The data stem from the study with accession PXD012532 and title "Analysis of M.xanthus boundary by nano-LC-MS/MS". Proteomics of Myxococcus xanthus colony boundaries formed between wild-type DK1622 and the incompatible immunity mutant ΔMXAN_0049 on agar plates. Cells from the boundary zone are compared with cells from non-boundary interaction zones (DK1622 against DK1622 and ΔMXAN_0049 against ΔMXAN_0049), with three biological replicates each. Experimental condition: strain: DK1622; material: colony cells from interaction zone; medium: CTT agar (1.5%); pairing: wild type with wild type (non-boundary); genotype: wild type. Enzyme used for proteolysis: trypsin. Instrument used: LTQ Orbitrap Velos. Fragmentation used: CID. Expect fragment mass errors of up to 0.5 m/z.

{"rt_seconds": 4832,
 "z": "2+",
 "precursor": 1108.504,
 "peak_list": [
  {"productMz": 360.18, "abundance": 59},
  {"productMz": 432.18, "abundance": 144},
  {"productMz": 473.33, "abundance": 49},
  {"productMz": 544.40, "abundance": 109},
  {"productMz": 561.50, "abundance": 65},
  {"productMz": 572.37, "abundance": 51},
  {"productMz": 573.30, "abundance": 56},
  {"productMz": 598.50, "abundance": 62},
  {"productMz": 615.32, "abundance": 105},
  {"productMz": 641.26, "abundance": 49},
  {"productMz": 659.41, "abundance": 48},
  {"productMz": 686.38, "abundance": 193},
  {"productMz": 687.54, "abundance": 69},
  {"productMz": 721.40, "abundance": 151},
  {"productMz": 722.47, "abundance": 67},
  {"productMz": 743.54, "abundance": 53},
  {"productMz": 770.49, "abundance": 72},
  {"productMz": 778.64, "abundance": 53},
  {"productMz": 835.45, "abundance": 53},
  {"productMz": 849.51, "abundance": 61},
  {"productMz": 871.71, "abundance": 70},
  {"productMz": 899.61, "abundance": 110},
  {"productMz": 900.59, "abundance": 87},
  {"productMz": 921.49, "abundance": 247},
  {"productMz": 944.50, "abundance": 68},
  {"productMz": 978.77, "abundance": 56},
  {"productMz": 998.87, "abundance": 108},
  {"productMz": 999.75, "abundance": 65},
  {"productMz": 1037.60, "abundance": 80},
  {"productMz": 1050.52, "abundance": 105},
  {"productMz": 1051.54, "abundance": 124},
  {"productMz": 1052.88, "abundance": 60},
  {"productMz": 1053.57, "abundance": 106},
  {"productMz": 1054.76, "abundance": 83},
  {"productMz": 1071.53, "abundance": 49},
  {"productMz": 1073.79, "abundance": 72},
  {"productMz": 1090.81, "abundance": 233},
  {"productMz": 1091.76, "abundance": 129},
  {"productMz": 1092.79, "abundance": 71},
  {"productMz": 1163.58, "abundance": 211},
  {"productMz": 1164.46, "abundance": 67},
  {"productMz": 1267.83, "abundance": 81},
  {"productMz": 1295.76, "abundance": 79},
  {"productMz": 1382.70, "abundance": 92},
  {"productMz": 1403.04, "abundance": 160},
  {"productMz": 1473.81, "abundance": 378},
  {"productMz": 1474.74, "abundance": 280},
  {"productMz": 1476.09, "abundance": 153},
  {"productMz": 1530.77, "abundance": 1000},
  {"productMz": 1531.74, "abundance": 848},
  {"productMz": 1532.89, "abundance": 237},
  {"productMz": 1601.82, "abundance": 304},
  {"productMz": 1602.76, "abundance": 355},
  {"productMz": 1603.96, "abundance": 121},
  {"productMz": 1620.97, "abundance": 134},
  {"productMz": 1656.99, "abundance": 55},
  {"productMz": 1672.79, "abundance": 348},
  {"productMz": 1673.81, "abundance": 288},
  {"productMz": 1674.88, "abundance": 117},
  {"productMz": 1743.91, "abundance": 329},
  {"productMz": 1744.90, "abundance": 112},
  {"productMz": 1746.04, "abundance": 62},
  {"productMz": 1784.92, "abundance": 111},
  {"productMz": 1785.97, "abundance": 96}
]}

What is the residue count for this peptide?
20 residues.

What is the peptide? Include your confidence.
C(cam)QAIAAAGPNVLESLC(cam)EPC(cam)R, good, 90%

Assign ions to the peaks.
b3 at 360.18; y3 at 432.18; b4 at 473.33; b5 at 544.40; y4 at 561.50; b6-NH3 at 598.50; b6 at 615.32; b7 at 686.38; b7 M+1 at 687.54; y5 at 721.40; y5 M+1 at 722.47; b8 at 743.54; y7 at 921.49; y8 at 1050.52; b11 at 1053.57; b11 M+1 at 1054.76; y9 at 1163.58; y9 M+1 at 1164.46; b13 at 1295.76; b14 at 1382.70; y12 at 1473.81; y12 M+1 at 1474.74; y13 at 1530.77; y13 M+1 at 1531.74; y14 at 1601.82; y14 M+1 at 1602.76; y15 at 1672.79; y15 M+1 at 1673.81; y16 at 1743.91; y16 M+1 at 1744.90; b17 at 1784.92; b17 M+1 at 1785.97

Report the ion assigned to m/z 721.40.
m/z 721.40: y5, the last 5 residues (CEPCR), charge 1+.